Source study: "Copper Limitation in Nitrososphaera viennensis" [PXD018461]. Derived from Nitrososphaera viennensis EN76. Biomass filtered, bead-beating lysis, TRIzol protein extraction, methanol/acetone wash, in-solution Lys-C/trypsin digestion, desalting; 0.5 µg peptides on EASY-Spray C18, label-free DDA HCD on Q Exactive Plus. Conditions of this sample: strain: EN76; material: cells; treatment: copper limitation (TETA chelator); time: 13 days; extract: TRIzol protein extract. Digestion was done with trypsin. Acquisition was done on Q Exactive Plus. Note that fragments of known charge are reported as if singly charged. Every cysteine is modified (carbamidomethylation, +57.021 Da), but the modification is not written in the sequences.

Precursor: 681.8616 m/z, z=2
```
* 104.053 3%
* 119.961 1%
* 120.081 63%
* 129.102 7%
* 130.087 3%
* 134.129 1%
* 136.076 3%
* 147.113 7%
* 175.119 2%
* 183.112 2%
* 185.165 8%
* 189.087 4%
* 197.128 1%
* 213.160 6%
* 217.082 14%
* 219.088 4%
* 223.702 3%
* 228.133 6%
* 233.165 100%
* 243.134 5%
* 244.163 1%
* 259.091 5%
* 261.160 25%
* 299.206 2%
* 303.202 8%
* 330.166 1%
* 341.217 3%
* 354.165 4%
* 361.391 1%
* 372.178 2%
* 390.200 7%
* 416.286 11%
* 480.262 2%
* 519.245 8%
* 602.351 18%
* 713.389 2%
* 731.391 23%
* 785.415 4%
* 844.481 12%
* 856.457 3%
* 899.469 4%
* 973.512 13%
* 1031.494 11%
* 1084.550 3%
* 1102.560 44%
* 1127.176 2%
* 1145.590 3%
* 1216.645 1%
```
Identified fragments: a2 at 233.165, F immonium at 120.081, y10 at 1102.560, b2 at 261.160, y7 at 731.391, y6 at 602.351, y9 at 973.512, y8 at 844.481, y4 at 416.286, y3 at 303.202, b4 at 519.245, y1 at 147.113, y1-H2O at 129.102, b3 at 390.200, IE internal at 243.134, EE internal at 259.091, IEE-H2O internal at 354.165, y1-NH3 at 130.087, y10-H2O at 1084.550, IEE internal at 372.178, y7-H2O at 713.389
Candidates:
- FIEEIEGELGVK (firm)
PTMs: none
Calculated mass: 1361.7078 Da
Explained intensity: 79%
Backbone bonds with an ion: 8 of 11
Taxon: Nitrososphaera viennensis
Neutral mass: 1361.709 Da